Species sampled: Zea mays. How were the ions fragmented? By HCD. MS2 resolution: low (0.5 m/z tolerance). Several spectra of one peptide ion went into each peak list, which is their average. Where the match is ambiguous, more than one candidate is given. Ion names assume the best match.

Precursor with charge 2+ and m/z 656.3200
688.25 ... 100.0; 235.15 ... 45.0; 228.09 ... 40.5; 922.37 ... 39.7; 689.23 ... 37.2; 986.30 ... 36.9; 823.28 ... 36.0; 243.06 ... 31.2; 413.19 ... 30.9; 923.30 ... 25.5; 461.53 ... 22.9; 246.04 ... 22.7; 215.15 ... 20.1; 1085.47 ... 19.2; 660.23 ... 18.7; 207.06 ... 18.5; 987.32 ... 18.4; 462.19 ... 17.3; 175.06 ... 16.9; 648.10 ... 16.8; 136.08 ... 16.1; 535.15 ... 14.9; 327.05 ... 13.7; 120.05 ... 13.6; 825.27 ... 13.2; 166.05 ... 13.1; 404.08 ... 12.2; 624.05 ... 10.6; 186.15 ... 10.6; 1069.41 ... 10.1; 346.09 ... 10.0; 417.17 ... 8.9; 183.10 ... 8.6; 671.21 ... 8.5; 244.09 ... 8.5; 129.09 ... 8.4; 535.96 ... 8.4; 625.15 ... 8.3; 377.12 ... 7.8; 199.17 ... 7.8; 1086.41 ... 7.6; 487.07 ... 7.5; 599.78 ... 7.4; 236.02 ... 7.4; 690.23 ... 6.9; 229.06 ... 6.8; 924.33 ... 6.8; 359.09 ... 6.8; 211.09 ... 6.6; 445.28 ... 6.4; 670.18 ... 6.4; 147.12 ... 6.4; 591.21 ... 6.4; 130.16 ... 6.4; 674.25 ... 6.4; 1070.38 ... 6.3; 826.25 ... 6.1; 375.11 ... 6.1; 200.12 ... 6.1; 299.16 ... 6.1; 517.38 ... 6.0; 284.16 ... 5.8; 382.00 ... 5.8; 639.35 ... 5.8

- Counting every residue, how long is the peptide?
  It has 11 residues.

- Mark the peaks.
  y1+ (175.06), y2+ (246.04), y3+ (375.11), y5+ (591.21), y6+ (688.25), y7+ (825.27), y7++ (413.19), y8+ (922.37), y8++ (462.19), y9+ (1069.41), y9++ (535.15), y10++ (599.78), b2+ (243.06), y2-H2O+ (228.09), y6-H2O+ (670.18), y6-NH3+ (671.21), a2+ (215.15), Imm-F (120.05), y6+ isotope (689.23), y7+ isotope (826.25), y8+ isotope (923.30), y9+ isotope (1070.38)

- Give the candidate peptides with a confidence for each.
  {"IEFPHPSEEAR": 0.98}

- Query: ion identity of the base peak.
  m/z: 688.25 | Ion: y6+ | Description: the last 6 residues (PSEEAR), charge 1+